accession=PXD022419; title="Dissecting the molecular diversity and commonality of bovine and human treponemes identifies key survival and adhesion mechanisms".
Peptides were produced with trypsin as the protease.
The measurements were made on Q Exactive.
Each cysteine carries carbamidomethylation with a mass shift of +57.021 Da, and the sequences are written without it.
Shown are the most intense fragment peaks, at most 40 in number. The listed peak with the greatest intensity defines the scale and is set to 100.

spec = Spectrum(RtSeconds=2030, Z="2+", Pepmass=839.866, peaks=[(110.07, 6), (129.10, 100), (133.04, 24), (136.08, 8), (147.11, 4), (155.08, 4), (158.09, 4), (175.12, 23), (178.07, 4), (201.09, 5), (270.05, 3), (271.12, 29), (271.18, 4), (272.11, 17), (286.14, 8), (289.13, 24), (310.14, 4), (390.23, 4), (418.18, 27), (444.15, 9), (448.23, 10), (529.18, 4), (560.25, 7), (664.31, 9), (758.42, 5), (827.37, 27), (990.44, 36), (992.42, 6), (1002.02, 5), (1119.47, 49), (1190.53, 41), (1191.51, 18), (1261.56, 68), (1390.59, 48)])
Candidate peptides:
1. CKEAAEYYSECLR	confident, 99%
Intensity explained: 71%
Bond coverage: 9 of 12
Peak labels: y10 = 1261.56, y8 = 1119.47, y11 = 1390.59, y9 = 1190.53, y7 = 990.44, b2-H2O = 271.12, y6 = 827.37, b3 = 418.18, b2 = 289.13, a1 = 133.04, y1 = 175.12, b2-NH3 = 272.11, y3 = 448.23, y5 = 664.31, imm Y = 136.08, b5 = 560.25, internal EA = 201.09, y1-NH3 = 158.09, y2-NH3 = 271.18